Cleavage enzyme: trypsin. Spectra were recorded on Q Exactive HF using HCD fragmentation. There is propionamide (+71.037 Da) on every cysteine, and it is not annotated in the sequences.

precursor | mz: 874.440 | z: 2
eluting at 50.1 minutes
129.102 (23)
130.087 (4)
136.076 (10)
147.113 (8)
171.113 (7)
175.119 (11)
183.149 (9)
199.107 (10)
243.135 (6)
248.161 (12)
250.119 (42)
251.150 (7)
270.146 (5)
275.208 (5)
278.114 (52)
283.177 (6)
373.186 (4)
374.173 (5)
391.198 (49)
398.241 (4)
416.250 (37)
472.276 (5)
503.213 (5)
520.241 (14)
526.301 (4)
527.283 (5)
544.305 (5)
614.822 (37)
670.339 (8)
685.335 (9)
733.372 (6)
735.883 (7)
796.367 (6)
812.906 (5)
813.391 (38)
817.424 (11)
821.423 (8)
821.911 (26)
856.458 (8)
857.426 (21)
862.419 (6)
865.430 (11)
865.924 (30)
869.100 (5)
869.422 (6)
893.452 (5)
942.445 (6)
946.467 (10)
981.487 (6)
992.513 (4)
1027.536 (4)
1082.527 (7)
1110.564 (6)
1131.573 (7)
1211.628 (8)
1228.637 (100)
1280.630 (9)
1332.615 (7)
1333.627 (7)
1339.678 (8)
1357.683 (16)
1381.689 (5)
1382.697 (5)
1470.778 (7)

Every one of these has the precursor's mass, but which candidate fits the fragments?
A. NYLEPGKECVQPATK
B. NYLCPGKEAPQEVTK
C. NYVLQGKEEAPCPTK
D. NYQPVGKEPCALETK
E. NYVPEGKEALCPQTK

(A)
Matched b and y ion counts: 15 for A, 8 for B, 6 for C, 6 for D and 6 for E.

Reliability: almost certain
Ion assignments:
y1-18	129.10
y1-17	130.09
Y immonium	136.08
y1	147.11
int(LE)	243.14
y2	248.16
a2	250.12
int(PAT)	270.15
b2	278.11
int(PGK)	283.18
b3-18	373.19
b3-17	374.17
b3	391.20
y4-18	398.24
y4	416.25
b4-17	503.21
b4	520.24
y5-18	526.30
y5-17	527.28
y5	544.31
y11^2	614.82
y12-18^2	670.34
int(PGKECV)	685.34
y13^2	735.88
y7	817.42
precursor-18^2	865.43
precursor-17^2	865.92
y8	946.47
y10	1131.57
y11	1228.64
b11	1332.62
b11+i	1333.63
y12-18	1339.68
y12	1357.68